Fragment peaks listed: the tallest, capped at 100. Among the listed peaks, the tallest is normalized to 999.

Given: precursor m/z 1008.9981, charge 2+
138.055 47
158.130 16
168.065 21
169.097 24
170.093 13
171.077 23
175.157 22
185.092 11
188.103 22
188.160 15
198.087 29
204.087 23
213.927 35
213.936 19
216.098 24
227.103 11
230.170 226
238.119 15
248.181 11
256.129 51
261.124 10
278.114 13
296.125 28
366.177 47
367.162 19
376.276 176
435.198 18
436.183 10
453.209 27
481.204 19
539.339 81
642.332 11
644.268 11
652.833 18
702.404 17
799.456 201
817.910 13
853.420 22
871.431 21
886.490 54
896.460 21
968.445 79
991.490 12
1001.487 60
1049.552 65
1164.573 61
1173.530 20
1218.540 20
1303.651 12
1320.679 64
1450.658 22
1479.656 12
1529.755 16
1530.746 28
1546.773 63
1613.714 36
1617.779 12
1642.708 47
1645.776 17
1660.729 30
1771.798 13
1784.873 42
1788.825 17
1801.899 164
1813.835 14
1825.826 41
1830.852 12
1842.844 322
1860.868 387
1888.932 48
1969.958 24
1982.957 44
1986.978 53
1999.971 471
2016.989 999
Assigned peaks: y(1) 376.276, y(2) 539.339, y(3) 702.404, y(4) 799.456, y(5) 886.490, y(6) 1049.552, y(7) 1164.573, y(8) 1320.679, y(10) 1546.773, y(13) 1801.899, y(14) 1888.932, b(2) 216.098, b(8) 853.420, b(9) 968.445, b(11) 1218.540, y(8)-NH3 1303.651, y(10)-NH3 1529.755, y(13)-NH3 1784.873, b(2)-H2O 198.087, b(3)-NH3 296.125, b(4)-H2O 366.177, b(4)-NH3 367.162, b(5)-H2O 453.209, a(2) 188.103, precursor 2016.989, int. SPA-H2O 238.119, int. SPA 256.129, int. RDY 435.198, tag ion 230.170, y(10)-NH3 iso1 1530.746
Likeliest peptide: QSPASPERDYSPYYK(tmt), 99%
Mods: a TMT 6/10/11-plex tag on K15
Elemental formula: C88[13C]4H134N21[15N]O29
Monoisotopic mass: 2015.9792 Da
Intensity explained: 56%
Species: Homo sapiens
Precursor neutral mass: 2015.982 Da

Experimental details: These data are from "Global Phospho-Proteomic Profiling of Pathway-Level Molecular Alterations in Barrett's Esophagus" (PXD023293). The analysed material came from Homo sapiens. The sample: material: esophageal biopsy; multiplexed: Barrett's esophagus, paired adjacent normal and non-Barrett's control biopsies. Proteolysis: trypsin. Acquisition instrument: Q Exactive HF-X. Fragment peaks have been charge-reduced to 1+ wherever their charge could be determined.